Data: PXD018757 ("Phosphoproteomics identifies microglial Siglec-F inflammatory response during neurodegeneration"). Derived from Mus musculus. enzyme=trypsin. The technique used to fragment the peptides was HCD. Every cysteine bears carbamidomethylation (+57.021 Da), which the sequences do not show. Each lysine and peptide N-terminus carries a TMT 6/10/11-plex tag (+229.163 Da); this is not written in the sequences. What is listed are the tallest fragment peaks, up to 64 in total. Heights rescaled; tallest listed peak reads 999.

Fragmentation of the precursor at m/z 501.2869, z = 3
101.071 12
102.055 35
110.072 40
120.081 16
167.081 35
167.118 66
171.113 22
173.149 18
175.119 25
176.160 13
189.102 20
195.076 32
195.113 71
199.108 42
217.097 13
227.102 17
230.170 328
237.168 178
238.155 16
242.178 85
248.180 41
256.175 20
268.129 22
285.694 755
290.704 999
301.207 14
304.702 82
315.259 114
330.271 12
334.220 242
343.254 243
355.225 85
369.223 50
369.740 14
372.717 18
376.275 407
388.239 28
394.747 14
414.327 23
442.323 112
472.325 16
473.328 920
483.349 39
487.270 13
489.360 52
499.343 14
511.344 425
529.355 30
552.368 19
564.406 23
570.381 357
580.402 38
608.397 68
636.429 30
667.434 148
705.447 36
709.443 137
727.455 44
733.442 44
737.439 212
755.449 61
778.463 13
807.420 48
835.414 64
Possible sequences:
  LVS[Phospho]PEPPPK: 99%
Mods: phosphorylation on S3 | Elemental formula: C61[13C]8H115N12[15N]2O20P | Error: +2.0 ppm | Protein: Band 4.1-like protein 1 (Epb41l1, Q9Z2H5) | Taxon: Mus musculus | Neutral mass: 1500.839 Da
Interpreted peaks: y2 (473.328), y3²⁺ (285.694), b3-H3PO4 (511.344), y1 (376.275), y3 (570.381), whole tag (230.170), b1 (343.254), y4²⁺ (334.220), b5-H3PO4 (737.439), y2²⁺ (237.168), y4 (667.434), a1 (315.259), b2 (442.323), internal-PP (195.113), b4-H3PO4 (608.397), internal-PP-CO (167.118), b5 (835.414), a5 (807.420), internal-PE-CO (199.108), imm(E) (102.055), a2 (414.327), y3-H2O (552.368), internal-PE (227.102), y5-H2O (778.463)